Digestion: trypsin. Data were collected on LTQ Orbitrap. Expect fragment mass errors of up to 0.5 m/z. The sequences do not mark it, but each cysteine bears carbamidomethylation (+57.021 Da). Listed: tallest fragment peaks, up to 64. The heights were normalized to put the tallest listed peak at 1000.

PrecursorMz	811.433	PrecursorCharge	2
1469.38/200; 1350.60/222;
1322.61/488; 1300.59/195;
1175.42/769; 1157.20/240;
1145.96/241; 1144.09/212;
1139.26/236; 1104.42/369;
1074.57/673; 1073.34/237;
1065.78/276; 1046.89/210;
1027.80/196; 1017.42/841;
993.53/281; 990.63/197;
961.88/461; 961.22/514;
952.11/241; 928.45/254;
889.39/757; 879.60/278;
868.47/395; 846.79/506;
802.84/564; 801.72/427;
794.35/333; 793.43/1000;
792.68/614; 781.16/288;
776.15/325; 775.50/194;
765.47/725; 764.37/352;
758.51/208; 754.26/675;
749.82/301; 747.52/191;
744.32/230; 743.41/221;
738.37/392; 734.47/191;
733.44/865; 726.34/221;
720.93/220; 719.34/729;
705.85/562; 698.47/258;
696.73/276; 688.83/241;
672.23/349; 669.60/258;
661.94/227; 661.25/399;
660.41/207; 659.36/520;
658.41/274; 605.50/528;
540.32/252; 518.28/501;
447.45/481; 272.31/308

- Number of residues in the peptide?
  The peptide is 14 residues long.

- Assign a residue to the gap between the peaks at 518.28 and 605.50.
  The gap equals 87.22 and corresponds to serine (S), which has a residue mass of 87.03.

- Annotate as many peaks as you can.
  y3 at 447.45 | y4 at 518.28 | y5 at 605.50 | b6 at 661.25 | y12 2+ at 719.34 | y6 at 733.44 | y6 isotope at 734.47 | y13 2+ or b7 at 776.15 | b8 at 889.39 | y8 at 961.22 | b9 at 1017.42 | y9 at 1074.57 | b10 at 1104.42 | b11 at 1175.42 | b12 at 1322.61

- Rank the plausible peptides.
  ALYEALDLQSAFFK(+6.02)
Match probability: 0.99

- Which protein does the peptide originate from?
  Farnesyl pyrophosphate synthase (Fdps, Q920E5), residues 303 to 316.

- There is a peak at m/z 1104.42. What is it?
  The peak at m/z 1104.42 comes from b10, that is, the first 10 residues (ALYEALDLQS), charge 1+.